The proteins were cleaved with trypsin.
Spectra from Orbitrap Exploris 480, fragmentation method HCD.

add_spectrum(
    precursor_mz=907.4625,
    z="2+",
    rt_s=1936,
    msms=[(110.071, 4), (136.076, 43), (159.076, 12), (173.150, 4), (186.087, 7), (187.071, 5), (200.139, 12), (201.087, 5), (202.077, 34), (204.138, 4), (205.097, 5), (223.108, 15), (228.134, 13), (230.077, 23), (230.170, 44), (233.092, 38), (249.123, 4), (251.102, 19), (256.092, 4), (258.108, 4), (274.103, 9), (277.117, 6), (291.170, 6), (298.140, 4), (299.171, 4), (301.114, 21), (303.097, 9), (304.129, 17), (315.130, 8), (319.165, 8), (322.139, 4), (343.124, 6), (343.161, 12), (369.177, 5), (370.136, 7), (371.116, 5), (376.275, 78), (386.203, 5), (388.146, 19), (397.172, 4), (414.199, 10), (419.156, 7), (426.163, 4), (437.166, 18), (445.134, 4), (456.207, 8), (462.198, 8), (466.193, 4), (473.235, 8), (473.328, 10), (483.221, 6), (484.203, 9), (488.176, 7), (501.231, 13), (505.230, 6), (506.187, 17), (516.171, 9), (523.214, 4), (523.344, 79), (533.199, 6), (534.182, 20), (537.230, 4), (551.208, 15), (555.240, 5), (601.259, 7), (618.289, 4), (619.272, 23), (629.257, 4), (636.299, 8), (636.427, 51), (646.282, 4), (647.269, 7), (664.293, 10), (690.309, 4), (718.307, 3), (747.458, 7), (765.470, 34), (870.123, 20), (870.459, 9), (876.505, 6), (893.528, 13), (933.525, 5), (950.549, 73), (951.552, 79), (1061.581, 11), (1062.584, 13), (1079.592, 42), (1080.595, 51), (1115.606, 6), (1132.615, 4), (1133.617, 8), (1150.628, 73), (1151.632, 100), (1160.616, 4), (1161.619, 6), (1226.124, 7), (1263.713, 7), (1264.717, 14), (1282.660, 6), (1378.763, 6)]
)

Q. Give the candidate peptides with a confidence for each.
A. {"YSADNIAEGQELFK[TMT6plex]": 0.99}

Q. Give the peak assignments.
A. y1 376.275, y2 523.344, y3 636.427, y4 765.470, y5 893.528, y6 950.549, y7 1079.592, y8 1150.628, y9 1263.713, b2 251.102, b3 322.139, b4 437.166, b5 551.208, b6 664.293, y4-H2O 747.458, y5-NH3 876.505, y6-NH3 933.525, y7-H2O 1061.581, y8-H2O 1132.615, b2-H2O 233.092, b3-H2O 304.129, b4-H2O 419.156, b5-H2O 533.199, b5-NH3 534.182, b6-H2O 646.282, b6-NH3 647.269, b7-NH3 718.307, a2 223.108, a5 523.214, a6 636.299, internal SA 159.076, internal GQ 186.087, internal AD 187.071, internal NI-CO 200.139, internal AE 201.087, internal NI 228.134, internal DN 230.077, internal SAD-H2O 256.092, internal QE 258.108, internal SAD 274.103, internal NIA 299.171, internal ADN 301.114, internal EGQ 315.130, internal DNI 343.161, internal SADN 388.146, internal ADNI 414.199, immonium Y 136.076, cleaved tag 230.170, y6 iso1 951.552, y7-H2O iso1 1062.584, y7 iso1 1080.595, y8 iso1 1151.632

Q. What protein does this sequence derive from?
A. Cytochrome C (EG352_11855, A0AAD0YVY3, Chryseobacterium indologenes), residues 180 to 193 (other genes whose proteins hold it: 5).

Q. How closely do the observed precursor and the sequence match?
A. Compared with the calculated m/z (907.4621), the error amounts to +0.4 ppm.

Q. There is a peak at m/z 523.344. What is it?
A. m/z 523.344 is labelled y2, which refers to the last 2 residues (FK), charge 1+.